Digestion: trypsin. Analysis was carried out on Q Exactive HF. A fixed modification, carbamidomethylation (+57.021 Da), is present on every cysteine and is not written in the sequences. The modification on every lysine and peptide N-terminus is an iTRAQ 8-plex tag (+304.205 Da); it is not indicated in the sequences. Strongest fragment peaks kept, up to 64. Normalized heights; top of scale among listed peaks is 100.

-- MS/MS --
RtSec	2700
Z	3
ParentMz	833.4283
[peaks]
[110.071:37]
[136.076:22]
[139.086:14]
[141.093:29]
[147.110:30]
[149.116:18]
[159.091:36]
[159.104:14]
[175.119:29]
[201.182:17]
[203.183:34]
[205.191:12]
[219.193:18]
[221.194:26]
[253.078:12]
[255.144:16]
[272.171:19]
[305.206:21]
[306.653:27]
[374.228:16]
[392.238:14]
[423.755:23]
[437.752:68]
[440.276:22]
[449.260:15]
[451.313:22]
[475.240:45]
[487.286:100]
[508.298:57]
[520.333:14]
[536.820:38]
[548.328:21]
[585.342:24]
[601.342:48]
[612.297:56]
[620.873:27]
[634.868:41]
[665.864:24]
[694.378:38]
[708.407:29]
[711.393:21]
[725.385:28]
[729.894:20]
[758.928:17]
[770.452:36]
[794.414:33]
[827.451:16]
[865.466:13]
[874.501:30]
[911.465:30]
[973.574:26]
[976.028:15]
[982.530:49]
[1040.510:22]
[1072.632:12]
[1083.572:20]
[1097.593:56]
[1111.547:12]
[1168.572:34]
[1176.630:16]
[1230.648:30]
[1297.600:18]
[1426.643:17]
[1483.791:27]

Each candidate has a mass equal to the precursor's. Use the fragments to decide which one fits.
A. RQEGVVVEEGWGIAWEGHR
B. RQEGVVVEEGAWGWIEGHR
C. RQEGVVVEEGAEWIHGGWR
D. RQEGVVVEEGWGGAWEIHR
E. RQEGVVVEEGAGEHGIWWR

Result: C, RQEGVVVEEGAEWIHGGWR. Matched ions (b and y): 14 for A, 16 for B, 22 for C, 14 for D and 16 for E.

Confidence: 99%
Assigned peaks: 110.071 imm(H) | 159.091 imm(W) | 175.119 y1 | 306.653 y5++ | 437.752 b5++ | 475.240 y4 | 487.286 b6++ | 536.820 b7++ | 601.342 b8++ | 612.297 y5 | 665.864 b9++ | 694.378 b10++ | 725.385 y6 | 729.894 b11++ | 794.414 b12++ | 874.501 b5 | 911.465 y7 | 973.574 b6 | 1040.510 y8 | 1072.632 b7 | 1111.547 y9 | 1168.572 y10 | 1297.600 y11 | 1426.643 y12